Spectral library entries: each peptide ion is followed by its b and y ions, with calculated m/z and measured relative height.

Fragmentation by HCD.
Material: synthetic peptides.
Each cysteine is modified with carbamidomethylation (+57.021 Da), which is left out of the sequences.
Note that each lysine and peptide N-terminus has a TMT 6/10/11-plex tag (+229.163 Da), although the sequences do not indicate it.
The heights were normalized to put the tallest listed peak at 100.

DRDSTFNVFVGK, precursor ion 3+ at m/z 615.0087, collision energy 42
(251.1528 4.00%) b2^2+
(308.6662 14.00%) b3^2+
(345.1971 6.00%) b1
(352.1823 3.00%) b4^2+
(376.2757 23.00%) y1
(402.7061 4.00%) b5^2+
(433.2972 97.02%) y2
(476.2403 14.00%) b6^2+
(501.2982 2.00%) b2
(532.3656 56.98%) y3
(533.2618 100.00%) b7^2+
(582.7960 18.99%) b8^2+
(616.3252 4.00%) b3
(656.3302 9.00%) b9^2+
(679.4340 39.99%) y4
(778.5024 5.00%) y5
(804.4049 3.00%) b5
(892.5453 2.00%) y6
(951.4733 5.00%) b6
(1065.5162 22.00%) b7
(1164.5847 3.00%) b8
(1311.6531 2.00%) b9

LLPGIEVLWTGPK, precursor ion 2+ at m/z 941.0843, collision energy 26
(343.2543 23.00%) b1
(456.3383 100.00%) b2
(473.3285 13.00%) y2
(530.3500 24.00%) y3
(631.3976 20.00%) y4
(713.4188 17.00%) y11^2+
(723.4966 9.00%) b5
(769.9608 15.00%) y12^2+
(817.4769 20.00%) y5
(852.5392 7.00%) b6
(930.5610 12.00%) y6
(951.6076 13.00%) b7
(1029.6294 7.00%) y7
(1064.6917 15.00%) b8
(1158.6720 9.00%) y8
(1250.7710 12.00%) b9
(1351.8187 12.00%) b10
(1408.8402 7.00%) b11
(1425.8303 81.01%) y11
(1538.9144 13.00%) y12

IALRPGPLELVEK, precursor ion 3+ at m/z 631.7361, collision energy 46
(253.1628 16.44%) y2^2+
(342.2419 15.06%) b4^2+
(343.2543 76.71%) b1
(376.2757 90.43%) y1
(414.2914 100.00%) b2
(419.2790 8.22%) b6^2+
(467.8054 4.11%) b7^2+
(505.3183 98.63%) y2
(524.3475 9.59%) b8^2+
(527.3754 61.62%) b3
(588.8687 84.91%) b9^2+
(604.3867 72.61%) y3
(605.8658 2.74%) y9^2+
(645.4108 34.25%) b10^2+
(683.4766 13.70%) b4
(683.9164 2.74%) y10^2+
(694.9450 13.70%) b11^2+
(717.4708 53.42%) y4
(759.4663 8.22%) b12^2+
(775.9770 13.70%) y12^2+
(837.5508 1.37%) b6
(846.5134 32.89%) y5
(959.5975 12.33%) y6
(1047.6876 4.11%) b8
(1056.6503 15.06%) y7
(1113.6716 6.85%) y8
(1176.7302 30.13%) b9
(1210.7245 27.39%) y9
(1289.8143 9.59%) b10
(1388.8827 2.74%) b11
(1517.9253 4.11%) b12

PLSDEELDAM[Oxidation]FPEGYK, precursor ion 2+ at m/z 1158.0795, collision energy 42
(327.2230 8.00%) b1
(376.2757 91.02%) y1
(440.3070 50.00%) b2
(527.3391 27.00%) b3
(539.3391 24.00%) y2
(596.3605 66.02%) y3
(642.3660 100.00%) b4
(725.4031 8.00%) y4
(771.4086 40.99%) b5
(822.4559 75.00%) y5
(900.4512 50.98%) b6
(969.5243 17.00%) y6
(1013.5353 14.00%) b7
(1128.5623 50.00%) b8
(1199.5994 18.99%) b9

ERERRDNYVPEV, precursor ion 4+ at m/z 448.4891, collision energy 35
(118.0863 40.99%) y1
(319.5244 5.00%) b5^3+
(344.1816 4.00%) y3
(357.8667 10.00%) b6^3+
(359.2128 4.00%) b1
(395.8810 41.99%) b7^3+
(400.7325 3.00%) b4^2+
(450.2355 100.00%) b8^3+
(478.2479 5.00%) y11^3+
(478.7830 9.00%) b5^2+
(483.2583 89.01%) b9^3+
(515.6092 22.00%) b10^3+
(536.2964 3.00%) b6^2+
(558.6234 31.01%) b11^3+
(593.3179 7.00%) b7^2+
(674.8496 12.00%) b8^2+
(724.3838 11.00%) b9^2+

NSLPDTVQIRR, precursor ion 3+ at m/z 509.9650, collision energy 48
(175.1190 85.01%) y1
(222.6557 2.00%) y3^2+
(286.6850 4.00%) y4^2+
(331.2201 2.00%) y2
(336.2192 4.00%) y5^2+
(344.2131 45.00%) b1
(386.7430 24.00%) y6^2+
(431.2452 100.00%) b2
(444.3041 6.00%) y3
(492.7829 9.00%) y8^2+
(544.3292 42.99%) b3
(572.3627 6.00%) y4
(641.3820 3.00%) b4
(756.4089 18.99%) b5
(772.4788 5.00%) y6
(857.4566 2.00%) b6

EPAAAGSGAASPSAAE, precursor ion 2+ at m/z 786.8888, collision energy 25
(148.0604 4.00%) y1
(219.0975 6.00%) y2
(290.1347 4.00%) y3
(359.2128 6.00%) b1
(377.1667 1.00%) y4
(474.2195 100.00%) y5
(527.3027 5.00%) b3
(561.2515 29.00%) y6
(598.3398 8.00%) b4
(632.2886 4.00%) y7
(669.3769 14.00%) b5
(726.3984 4.00%) b6
(760.3472 2.00%) y9
(813.4304 7.00%) b7
(870.4518 5.00%) b8
(904.4007 1.00%) y11
(941.4890 15.00%) b9
(975.4378 1.00%) y12
(1012.5261 37.99%) b10
(1099.5581 81.01%) b11
(1283.6429 2.00%) b13
(1354.6801 2.00%) b14

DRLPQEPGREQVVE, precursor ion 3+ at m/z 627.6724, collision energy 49
(148.0604 45.12%) y1
(247.1288 13.42%) y2
(251.1528 100.00%) b2^2+
(307.6948 7.32%) b3^2+
(345.1971 62.21%) b1
(356.2212 12.19%) b4^2+
(420.2505 28.05%) b5^2+
(484.7718 42.68%) b6^2+
(501.2982 17.08%) b2
(561.8089 15.86%) b8^2+
(614.3823 3.66%) b3
(634.3175 1.22%) y11^2+
(639.8594 1.22%) b9^2+
(704.3807 7.32%) b10^2+
(711.4351 3.66%) b4
(759.3995 1.22%) y6
(768.4100 3.66%) b11^2+
(816.4210 2.44%) y7
(839.4937 3.66%) b5
(913.4738 14.64%) y8
(968.5363 8.54%) b6
(1042.5164 1.22%) y9
(1122.6105 2.44%) b8
(1267.6277 3.66%) y11

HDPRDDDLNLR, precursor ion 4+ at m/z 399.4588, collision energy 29
(175.1190 16.00%) y1
(184.1182 14.00%) b1^2+
(241.6317 11.00%) b2^2+
(284.1505 3.00%) b5^3+
(288.2030 24.00%) y2
(322.4928 12.00%) b6^3+
(360.8351 26.00%) b7^3+
(367.2291 11.00%) b1
(402.2459 48.00%) y3
(482.2561 100.00%) b2
(515.3300 4.00%) y4
(540.7490 54.98%) b7^2+
(557.2860 15.00%) y9^2+
(597.2911 5.00%) b8^2+
(654.3125 2.00%) b9^2+

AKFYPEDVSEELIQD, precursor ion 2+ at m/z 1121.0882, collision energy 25
(262.1034 9.00%) y2
(301.2073 2.00%) b1
(375.1874 4.00%) y3
(488.2715 2.00%) y4
(617.3141 2.00%) y5
(655.3633 10.00%) b7^2+
(658.4652 1.00%) b2
(704.8975 3.00%) b8^2+
(748.4135 3.00%) b9^2+
(805.5336 2.00%) b3
(812.9348 10.00%) b10^2+
(833.3887 2.00%) y7
(877.4561 58.98%) b11^2+
(932.4571 2.00%) y8
(933.9981 100.00%) b12^2+
(968.5970 8.00%) b4
(990.5402 77.98%) b13^2+
(1054.5695 37.01%) b14^2+
(1194.6923 1.00%) b6
(1273.5795 3.00%) y11
(1309.7192 4.00%) b7
(1408.7877 4.00%) b8
(1624.8623 3.00%) b10

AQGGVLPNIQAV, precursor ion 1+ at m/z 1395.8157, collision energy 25
(301.2073 1.00%) b1
(429.2659 5.00%) b2
(486.2874 3.00%) b3
(543.3088 3.00%) b4
(641.3617 15.00%) y6
(642.3773 26.00%) b5
(754.4457 8.00%) y7
(755.4613 100.00%) b6
(852.5141 2.00%) b7
(966.5570 11.00%) b8
(967.5571 3.00%) y10
(1079.6411 22.00%) b9
(1095.6157 3.00%) y11
(1207.6996 18.01%) b10
(1278.7367 16.00%) b11